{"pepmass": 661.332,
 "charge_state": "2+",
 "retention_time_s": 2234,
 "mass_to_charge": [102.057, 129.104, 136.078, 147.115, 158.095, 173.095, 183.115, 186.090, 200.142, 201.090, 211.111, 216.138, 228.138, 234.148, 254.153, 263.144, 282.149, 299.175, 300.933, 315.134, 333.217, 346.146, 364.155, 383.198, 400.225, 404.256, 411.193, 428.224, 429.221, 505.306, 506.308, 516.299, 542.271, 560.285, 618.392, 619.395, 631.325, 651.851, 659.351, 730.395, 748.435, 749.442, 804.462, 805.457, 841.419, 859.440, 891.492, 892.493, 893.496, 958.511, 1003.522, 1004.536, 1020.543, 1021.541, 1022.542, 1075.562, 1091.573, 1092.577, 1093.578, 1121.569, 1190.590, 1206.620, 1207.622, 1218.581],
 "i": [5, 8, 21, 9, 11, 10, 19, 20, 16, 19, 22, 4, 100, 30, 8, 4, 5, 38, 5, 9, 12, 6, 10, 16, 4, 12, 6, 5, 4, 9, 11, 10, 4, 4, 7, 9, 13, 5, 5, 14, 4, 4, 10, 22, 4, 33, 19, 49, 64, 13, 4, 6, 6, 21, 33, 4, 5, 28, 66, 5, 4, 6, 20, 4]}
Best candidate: EAYVEVDQGGVR
Reliability: 99%
Mods: none
Formula: C56H88N16O21
Backbone bonds with an ion: 6 of 11
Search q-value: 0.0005
Protein match: Glyoxalase (BTBSAS_50137, A0A1D2KG62)
Measured neutral mass: 1320.649 Da
Order taken from the database: E1-A2, Q8-R12
Fragment assignments: 516.30: y5, 631.33: y6, 730.40: y7, 859.44: y8, 958.51: y9, 1121.57: y10, 201.09: b2, 364.16: b3, 158.10: y1-NH3, 346.15: b3-H2O, 102.06: a1, 173.10: a2, 136.08: Y immonium
Apparently also in the isolation window: INAESGELTAVSK (2+, m/z 659.86): 147.12: y1, 228.14: b2, 234.15: y2, 299.18: b3, 333.22: y3, 404.26: y4, 428.22: b4, 505.31: y5, 618.39: y6, 804.46: y8, 891.49: y9, 1020.54: y10, 1091.57: y11

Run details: Recorded for this sample: material: bacterial cells; medium: meat simulation medium; time: exponential growth phase. The proteins were cleaved with trypsin. The instrument was Q Exactive HF-X, and the fragmentation method was HCD.